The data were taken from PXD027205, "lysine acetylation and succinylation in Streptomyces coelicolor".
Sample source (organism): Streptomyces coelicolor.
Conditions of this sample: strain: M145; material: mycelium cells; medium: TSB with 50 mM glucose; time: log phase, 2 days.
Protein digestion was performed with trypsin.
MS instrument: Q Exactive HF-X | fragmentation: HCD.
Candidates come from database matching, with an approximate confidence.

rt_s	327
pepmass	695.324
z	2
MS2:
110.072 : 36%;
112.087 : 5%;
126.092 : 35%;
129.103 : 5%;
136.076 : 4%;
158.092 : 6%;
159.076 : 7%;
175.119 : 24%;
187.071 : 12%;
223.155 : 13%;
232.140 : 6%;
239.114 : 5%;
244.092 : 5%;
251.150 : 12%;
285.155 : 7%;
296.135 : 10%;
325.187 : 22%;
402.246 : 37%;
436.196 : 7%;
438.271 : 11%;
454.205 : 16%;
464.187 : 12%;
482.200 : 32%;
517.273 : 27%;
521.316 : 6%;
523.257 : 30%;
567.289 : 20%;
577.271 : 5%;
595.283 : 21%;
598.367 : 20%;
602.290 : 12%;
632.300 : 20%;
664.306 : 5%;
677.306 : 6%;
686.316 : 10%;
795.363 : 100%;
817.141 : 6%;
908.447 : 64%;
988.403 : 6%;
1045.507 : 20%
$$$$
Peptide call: GEGTHIYDDK[Acetyl]GR 0.99
Matched intensity: 87%; From protein: Aminotransferase (SCO5655, O86744)
Peak annotations:
110.072: H immonium
112.087: R-NH3 immonium
126.092: K(ac)-NH3 immonium
136.076: Y immonium
158.092: y(1)-NH3
159.076: a(2)
175.119: y(1)
187.071: b(2)
223.155: internal HI-CO
232.140: y(2)
239.114: internal TH
244.092: b(3)
251.150: internal HI
296.135: internal GTH
402.246: y(3)
454.205: a(5)
464.187: b(5)-H2O
482.200: b(5)
517.273: y(4)
523.257: y(8) 2+
567.289: a(6)
577.271: b(6)-H2O
595.283: b(6)
602.290: y(10) 2+
632.300: y(5)
686.316: p-H2O 2+
795.363: y(6)
908.447: y(7)
988.403: b(9)
1045.507: y(8)